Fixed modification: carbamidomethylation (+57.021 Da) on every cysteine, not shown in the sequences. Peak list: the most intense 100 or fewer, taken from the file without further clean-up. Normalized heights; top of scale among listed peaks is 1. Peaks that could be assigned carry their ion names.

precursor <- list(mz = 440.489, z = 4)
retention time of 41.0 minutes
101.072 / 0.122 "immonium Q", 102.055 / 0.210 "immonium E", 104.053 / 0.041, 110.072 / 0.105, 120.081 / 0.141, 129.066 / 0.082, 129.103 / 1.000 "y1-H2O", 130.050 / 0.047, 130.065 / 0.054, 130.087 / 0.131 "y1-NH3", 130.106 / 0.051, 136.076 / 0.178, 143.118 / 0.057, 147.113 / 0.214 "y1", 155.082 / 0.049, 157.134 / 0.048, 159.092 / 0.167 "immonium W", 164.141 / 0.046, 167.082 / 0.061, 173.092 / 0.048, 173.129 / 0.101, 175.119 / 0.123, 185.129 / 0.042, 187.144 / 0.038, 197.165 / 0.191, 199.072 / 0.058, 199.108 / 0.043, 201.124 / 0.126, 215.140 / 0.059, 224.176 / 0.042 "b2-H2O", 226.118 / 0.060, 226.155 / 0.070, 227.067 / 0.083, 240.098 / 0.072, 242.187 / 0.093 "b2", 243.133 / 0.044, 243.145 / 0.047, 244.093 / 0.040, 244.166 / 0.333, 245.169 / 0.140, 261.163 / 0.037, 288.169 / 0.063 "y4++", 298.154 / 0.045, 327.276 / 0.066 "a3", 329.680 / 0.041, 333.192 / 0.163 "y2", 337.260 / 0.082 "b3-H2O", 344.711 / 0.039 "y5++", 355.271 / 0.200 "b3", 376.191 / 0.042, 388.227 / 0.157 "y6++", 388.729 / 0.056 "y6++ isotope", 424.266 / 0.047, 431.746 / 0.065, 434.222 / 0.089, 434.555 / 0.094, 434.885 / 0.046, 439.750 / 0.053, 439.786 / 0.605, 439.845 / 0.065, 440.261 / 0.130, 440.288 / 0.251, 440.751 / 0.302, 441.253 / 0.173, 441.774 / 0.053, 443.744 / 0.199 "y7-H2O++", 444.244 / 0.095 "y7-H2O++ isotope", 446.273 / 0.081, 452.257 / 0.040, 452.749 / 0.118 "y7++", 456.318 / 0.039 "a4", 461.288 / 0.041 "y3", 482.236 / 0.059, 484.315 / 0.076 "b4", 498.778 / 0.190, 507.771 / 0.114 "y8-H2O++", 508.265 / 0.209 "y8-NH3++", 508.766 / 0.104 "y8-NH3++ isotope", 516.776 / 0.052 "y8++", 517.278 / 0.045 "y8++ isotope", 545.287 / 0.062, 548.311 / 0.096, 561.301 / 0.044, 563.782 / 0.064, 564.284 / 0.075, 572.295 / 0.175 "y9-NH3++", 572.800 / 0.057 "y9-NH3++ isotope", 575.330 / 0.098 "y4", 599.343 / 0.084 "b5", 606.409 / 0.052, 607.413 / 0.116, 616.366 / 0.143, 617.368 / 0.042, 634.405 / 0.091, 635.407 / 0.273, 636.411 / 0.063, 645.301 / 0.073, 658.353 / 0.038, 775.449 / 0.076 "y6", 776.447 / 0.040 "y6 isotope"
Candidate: KIIEDQQESLNKWK (firm)
Molecular formula: C78H127N21O25 | Monoisotopic mass: 1757.9312 Da | Share of listed intensity explained: 41% | Cleavages seen: 12 of 13 | Organism: Homo sapiens | Observed mass: 1757.927 Da

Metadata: Species: Homo sapiens. Sample details: strain: K562; material: cytoplasmic fraction; extract: total protein; method: nanoLC-MS/MS Q Exactive Plus, data-dependent. Digestion protease: trypsin. Fragmentation type: HCD.